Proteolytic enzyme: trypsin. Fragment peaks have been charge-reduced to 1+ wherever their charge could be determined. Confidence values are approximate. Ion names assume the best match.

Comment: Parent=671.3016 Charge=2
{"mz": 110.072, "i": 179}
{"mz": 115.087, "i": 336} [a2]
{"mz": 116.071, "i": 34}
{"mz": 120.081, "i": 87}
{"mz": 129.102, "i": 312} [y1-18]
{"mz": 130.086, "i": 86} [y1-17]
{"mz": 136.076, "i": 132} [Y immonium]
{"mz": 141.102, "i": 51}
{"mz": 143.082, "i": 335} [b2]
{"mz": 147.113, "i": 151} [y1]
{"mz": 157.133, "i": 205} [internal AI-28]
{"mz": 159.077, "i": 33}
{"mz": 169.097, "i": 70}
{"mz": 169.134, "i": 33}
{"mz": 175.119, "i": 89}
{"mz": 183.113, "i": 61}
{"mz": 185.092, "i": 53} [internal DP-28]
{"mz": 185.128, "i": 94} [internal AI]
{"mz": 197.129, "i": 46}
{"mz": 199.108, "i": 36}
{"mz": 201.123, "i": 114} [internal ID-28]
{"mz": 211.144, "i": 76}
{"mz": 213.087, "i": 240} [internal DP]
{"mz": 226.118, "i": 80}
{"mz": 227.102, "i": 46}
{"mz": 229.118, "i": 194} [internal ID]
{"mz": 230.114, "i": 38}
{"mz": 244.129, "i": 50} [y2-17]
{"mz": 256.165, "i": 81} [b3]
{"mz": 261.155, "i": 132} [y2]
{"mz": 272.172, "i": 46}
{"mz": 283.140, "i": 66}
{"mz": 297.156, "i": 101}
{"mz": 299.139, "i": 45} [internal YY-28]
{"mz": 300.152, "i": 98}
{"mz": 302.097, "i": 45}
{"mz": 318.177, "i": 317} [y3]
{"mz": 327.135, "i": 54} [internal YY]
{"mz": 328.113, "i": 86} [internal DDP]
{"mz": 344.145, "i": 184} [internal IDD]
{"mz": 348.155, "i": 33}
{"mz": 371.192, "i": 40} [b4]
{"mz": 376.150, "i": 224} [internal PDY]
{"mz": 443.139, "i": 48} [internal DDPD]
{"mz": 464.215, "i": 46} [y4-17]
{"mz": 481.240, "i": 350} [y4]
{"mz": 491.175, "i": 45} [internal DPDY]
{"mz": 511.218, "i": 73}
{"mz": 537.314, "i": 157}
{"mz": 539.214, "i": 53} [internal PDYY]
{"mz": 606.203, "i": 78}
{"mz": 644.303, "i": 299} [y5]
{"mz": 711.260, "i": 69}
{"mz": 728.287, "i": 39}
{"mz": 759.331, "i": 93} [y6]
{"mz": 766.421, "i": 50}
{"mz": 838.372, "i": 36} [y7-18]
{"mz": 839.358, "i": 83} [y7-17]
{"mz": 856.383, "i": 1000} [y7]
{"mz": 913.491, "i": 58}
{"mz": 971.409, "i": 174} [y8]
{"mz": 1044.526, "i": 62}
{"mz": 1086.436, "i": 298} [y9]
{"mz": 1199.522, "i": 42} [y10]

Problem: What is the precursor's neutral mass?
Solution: 1340.589 Da, where the mass equals 2 times (m/z − 1.00728).

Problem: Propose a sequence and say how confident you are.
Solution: AAIDDPDYYGNK
Assignment confidence: confident, 99%

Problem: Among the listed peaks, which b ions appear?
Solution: b2, b3 and b4.

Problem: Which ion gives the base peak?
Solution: The ion y7 gives the peak at m/z 856.383; it corresponds to the last 7 residues (PDYYGNK), charge 1+.

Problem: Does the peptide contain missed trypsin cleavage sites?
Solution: Zero missed sites.

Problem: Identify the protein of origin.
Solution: DNA-directed RNA polymerase subunit beta (LOC118266689, A0A2H1VAK1, Spodoptera frugiperda), residues 351 to 362; number of other genes with the same peptide: 1.